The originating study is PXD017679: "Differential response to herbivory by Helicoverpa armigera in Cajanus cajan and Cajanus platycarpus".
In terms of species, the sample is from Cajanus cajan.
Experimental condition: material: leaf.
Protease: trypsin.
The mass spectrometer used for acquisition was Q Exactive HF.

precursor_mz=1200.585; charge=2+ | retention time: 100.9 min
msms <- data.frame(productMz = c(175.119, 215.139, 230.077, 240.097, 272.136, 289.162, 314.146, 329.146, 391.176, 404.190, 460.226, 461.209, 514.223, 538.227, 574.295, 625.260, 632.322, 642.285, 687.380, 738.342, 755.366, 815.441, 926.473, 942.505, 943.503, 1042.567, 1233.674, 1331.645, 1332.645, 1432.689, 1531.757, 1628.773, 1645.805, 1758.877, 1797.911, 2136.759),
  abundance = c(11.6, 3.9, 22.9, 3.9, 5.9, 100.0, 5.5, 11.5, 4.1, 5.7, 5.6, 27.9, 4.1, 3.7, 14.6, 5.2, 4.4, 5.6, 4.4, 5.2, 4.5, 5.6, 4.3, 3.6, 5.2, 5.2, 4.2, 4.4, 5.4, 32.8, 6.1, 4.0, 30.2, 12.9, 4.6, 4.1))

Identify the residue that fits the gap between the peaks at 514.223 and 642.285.
The residue matching the gap of 128.062 is glutamine (Q), residue mass 128.059.

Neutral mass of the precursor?
Multiplying (m/z − 1.00728) by 2 gives a neutral mass of 2399.155 Da.

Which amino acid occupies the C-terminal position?
Arginine, written R.

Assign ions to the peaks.
289.162: y2
1432.689: y12
1645.805: y14
461.209: y4
230.077: b2
574.295: y5
1758.877: y15
175.119: y1
329.146: b3
1531.757: y13
272.136: y2-NH3
404.190: y3
815.441: y7
642.285: b6
314.146: internal GQQ
1332.645: y11 isotope
625.260: b6-NH3
738.342: b7-NH3
1042.567: y9
943.503: y8
755.366: b7
1331.645: y11
687.380: y6
926.473: y8-NH3
514.223: b5
1628.773: y14-NH3

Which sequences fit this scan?
DNVGQQINVTC(cam)EVQQLLGN(deam)NR [secure, 98%]

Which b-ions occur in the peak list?
b2, b3, b5, b6 and b7.